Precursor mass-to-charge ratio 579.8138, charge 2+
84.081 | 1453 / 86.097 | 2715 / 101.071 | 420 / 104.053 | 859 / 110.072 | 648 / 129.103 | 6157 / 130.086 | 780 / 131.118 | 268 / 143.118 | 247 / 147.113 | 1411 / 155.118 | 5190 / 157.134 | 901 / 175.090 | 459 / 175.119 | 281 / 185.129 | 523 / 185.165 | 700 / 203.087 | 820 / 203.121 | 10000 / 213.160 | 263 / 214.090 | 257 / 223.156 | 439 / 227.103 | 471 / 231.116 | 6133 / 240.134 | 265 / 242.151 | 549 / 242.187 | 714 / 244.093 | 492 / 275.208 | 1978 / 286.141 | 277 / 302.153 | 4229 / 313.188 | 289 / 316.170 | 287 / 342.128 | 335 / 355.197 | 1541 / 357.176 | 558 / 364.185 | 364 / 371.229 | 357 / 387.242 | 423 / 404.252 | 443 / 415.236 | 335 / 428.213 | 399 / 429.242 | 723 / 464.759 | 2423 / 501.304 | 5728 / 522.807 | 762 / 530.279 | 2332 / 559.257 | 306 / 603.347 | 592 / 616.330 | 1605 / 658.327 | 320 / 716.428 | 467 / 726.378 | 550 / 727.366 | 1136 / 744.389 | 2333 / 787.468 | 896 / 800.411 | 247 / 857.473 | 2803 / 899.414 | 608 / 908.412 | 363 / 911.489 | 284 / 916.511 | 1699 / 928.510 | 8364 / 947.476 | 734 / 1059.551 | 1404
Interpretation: VMALQDPEKK, 99%
PTMs: none; Molecular formula: C50H87N13O16S; Calculated mass: 1157.6114 Da; Protein's organism: Photorhabdus laumondii; Measured neutral mass: 1157.613 Da; Order not shown by the fragments: none
Fragment ions:
84.081 | 1453 imm. K-NH3 / 86.097 | 2715 imm. L/I / 101.071 | 420 imm. Q / 104.053 | 859 imm. M / 110.072 | 648 ? / 129.103 | 6157 y1-H2O / 130.086 | 780 y1-NH3 / 131.118 | 268 ? / 143.118 | 247 ? / 147.113 | 1411 y1 / 155.118 | 5190 ? / 157.134 | 901 internal AL-CO / 175.090 | 459 internal MA-CO / 175.119 | 281 ? / 185.129 | 523 internal AL / 185.165 | 700 ? / 203.087 | 820 internal MA / 203.121 | 10000 a2 / 213.160 | 263 ? / 214.090 | 257 ? / 223.156 | 439 ? / 227.103 | 471 internal PE / 231.116 | 6133 b2 / 240.134 | 265 ? / 242.151 | 549 internal LQ / 242.187 | 714 ? / 244.093 | 492 internal QD / 275.208 | 1978 y2 / 286.141 | 277 ? / 302.153 | 4229 b3 / 313.188 | 289 internal ALQ / 316.170 | 287 internal MAL / 342.128 | 335 internal DPE / 355.197 | 1541 internal PEK / 357.176 | 558 internal LQD / 364.185 | 364 y6-NH3^2+ / 371.229 | 357 ? / 387.242 | 423 a4 / 404.252 | 443 y3 / 415.236 | 335 b4 / 428.213 | 399 internal ALQD / 429.242 | 723 y7^2+ / 464.759 | 2423 y8^2+ / 501.304 | 5728 y4 / 522.807 | 762 ? / 530.279 | 2332 y9^2+ / 559.257 | 306 ? / 603.347 | 592 ? / 616.330 | 1605 y5 / 658.327 | 320 b6 / 716.428 | 467 ? / 726.378 | 550 y6-H2O / 727.366 | 1136 y6-NH3 / 744.389 | 2333 y6 / 787.468 | 896 ? / 800.411 | 247 ? / 857.473 | 2803 y7 / 899.414 | 608 ? / 908.412 | 363 ? / 911.489 | 284 y8-NH3 / 916.511 | 1699 ? / 928.510 | 8364 y8 / 947.476 | 734 ? / 1059.551 | 1404 y9

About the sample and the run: Species: Photorhabdus laumondii. The protein sample was treated with trypsin for digestion. What were the spectra measured on? Q Exactive.